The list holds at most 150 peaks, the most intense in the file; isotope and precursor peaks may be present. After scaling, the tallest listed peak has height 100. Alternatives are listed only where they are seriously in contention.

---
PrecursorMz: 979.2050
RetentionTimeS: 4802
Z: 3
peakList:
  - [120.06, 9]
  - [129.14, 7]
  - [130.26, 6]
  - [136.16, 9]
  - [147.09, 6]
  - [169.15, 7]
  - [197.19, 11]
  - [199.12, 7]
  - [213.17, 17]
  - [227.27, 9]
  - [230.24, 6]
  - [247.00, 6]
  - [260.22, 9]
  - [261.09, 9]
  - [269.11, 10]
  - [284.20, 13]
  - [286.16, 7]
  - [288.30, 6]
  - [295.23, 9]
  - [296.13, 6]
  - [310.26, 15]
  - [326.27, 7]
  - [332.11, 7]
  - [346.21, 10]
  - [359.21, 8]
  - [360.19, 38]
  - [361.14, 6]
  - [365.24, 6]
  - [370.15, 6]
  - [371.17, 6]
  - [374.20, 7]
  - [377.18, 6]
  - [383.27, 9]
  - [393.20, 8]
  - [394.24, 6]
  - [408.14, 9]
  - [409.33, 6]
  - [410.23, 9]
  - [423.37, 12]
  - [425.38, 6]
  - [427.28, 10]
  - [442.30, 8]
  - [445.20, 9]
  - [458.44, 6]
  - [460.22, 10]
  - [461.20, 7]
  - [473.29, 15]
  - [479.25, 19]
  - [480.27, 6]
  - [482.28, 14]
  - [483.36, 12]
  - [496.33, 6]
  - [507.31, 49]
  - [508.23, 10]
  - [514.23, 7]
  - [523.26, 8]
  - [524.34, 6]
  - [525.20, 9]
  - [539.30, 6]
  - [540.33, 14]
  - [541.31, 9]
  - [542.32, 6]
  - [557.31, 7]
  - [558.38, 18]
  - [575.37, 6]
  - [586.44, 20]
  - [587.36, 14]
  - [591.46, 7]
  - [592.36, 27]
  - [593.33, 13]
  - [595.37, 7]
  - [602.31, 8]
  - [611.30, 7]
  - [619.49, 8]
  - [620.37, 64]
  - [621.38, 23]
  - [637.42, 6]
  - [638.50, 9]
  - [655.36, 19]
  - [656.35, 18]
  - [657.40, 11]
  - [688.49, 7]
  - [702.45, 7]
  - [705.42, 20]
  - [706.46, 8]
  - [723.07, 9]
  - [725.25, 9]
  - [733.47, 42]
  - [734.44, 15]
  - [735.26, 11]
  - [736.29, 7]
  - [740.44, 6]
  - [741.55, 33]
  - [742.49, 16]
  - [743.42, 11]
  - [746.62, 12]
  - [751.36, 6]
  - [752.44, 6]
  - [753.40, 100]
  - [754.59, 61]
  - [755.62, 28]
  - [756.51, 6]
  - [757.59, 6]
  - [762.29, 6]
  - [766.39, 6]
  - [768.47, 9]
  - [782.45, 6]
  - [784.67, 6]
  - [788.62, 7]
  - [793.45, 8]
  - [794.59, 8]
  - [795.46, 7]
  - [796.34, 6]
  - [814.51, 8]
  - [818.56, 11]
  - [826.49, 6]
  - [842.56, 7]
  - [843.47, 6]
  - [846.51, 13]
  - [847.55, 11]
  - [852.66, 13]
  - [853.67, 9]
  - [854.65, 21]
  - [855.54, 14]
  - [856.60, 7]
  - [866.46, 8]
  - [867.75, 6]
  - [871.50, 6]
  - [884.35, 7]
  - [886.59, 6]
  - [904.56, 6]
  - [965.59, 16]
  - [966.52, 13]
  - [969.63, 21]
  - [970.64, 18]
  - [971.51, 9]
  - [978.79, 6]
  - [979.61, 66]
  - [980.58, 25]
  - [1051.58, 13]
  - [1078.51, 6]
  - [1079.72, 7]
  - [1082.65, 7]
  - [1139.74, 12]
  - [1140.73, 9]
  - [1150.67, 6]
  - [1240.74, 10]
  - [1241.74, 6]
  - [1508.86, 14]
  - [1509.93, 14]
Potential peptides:
  VADSSPVPVILYSVPGNTGIDLPADVVIK, probability 0.99
PTMs: none
Chemical formula: C134H219N31O42
Bonds covered: 16 of 28
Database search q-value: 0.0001
Protein's organism: Exaiptasia diaphana
Precursor neutral mass: 2934.593 Da
Order taken from the database: V1-D3, V7-P8, V9-I10, L11-V14, P15-N17, P23-D25
Annotation: 753.40 b8+, 754.59 b8+ 13C, 741.55 y7+, 854.65 y8+, 969.63 y9+, 705.42 b14-H2O++, 742.49 y7+ 13C, 965.59 b10+, 1509.93 y15+ 13C, 855.54 y8+ 13C, 1508.86 y15+, 1139.74 y11+, 1240.74 y12+, 460.22 b5+, 136.16 immonium Y, 260.22 y2+, 442.30 b5-H2O+, 359.21 y3+, 129.14 y1-H2O+, 286.16 b3+, 557.31 b6+, 1082.65 y10+, 458.44 y4+, 539.30 b6-H2O+, 147.09 y1+

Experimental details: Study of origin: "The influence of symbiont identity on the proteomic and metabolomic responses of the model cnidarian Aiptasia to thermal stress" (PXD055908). This sample is of Exaiptasia diaphana origin. Sample conditions: material: host tissue fraction (symbionts removed). Digestion of the proteins employed trypsin. Setup: Orbitrap Fusion Lumos, HCD. Fragments were measured at unit resolution, so match them within 0.5 m/z.